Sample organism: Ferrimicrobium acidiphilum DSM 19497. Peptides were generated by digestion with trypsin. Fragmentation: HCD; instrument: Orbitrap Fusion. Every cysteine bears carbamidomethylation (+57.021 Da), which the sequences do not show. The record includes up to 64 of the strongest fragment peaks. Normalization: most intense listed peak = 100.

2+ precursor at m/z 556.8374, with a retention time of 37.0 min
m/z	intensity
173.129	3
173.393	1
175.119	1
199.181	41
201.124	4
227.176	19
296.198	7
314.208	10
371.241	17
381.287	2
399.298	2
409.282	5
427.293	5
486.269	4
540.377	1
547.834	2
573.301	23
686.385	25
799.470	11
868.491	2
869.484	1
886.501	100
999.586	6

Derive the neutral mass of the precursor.
1111.660 Da, found by subtracting 1.00728 from the m/z and multiplying the difference by 2.

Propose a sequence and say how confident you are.
1. IISLLSDPVR (confidence 99%)

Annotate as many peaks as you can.
175.119 is y1 | 371.241 is y3 | 486.269 is y4 | 573.301 is y5 | 686.385 is y6 | 799.470 is y7 | 886.501 is y8 | 999.586 is y9 | 227.176 is b2 | 314.208 is b3 | 427.293 is b4 | 540.377 is b5 | 868.491 is y8-H2O | 296.198 is b3-H2O | 409.282 is b4-H2O | 199.181 is a2 | 399.298 is a4 | 547.834 is p-H2O^2 | 173.129 is internal-IS-CO | 201.124 is internal-IS

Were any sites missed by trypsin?
Missed sites: 0.